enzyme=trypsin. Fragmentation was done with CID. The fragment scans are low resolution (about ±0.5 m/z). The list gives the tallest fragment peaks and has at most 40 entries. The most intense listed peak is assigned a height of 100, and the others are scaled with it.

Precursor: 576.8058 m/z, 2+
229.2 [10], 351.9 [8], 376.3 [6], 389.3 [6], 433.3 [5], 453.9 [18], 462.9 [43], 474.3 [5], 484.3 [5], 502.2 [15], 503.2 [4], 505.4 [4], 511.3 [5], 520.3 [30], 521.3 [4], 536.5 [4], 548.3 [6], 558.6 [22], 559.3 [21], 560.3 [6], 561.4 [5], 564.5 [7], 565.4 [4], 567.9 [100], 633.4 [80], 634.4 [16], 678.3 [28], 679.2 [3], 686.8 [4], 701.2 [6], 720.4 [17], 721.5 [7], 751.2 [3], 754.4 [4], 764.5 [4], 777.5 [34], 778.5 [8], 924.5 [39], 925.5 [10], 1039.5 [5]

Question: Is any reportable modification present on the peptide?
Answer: No.

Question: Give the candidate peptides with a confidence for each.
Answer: LDFGSPFTIR
Estimated confidence: confident

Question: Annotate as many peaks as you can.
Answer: [(229.2, "b2"), (351.9, "y6-H2O++"), (376.3, "b3"), (389.3, "y3"), (433.3, "b4"), (453.9, "y8-H2O++"), (462.9, "y8++"), (502.2, "b5-H2O"), (503.2, "b5-H2O isotope"), (511.3, "y9-H2O++"), (520.3, "b5"), (521.3, "b5 isotope"), (536.5, "y4"), (567.9, "p-H2O++"), (633.4, "y5"), (634.4, "y5 isotope"), (720.4, "y6"), (721.5, "y6 isotope"), (764.5, "b7"), (777.5, "y7"), (778.5, "y7 isotope"), (924.5, "y8"), (925.5, "y8 isotope"), (1039.5, "y9")]

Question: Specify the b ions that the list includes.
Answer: b2, b3, b4, b5 and b7.

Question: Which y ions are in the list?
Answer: y3, y4, y5, y6, y7, y8 and y9.

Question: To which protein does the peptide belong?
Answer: Hedgehog N-terminal signalling domain-containing protein (A0A8W8I2T8), residues 400 to 409.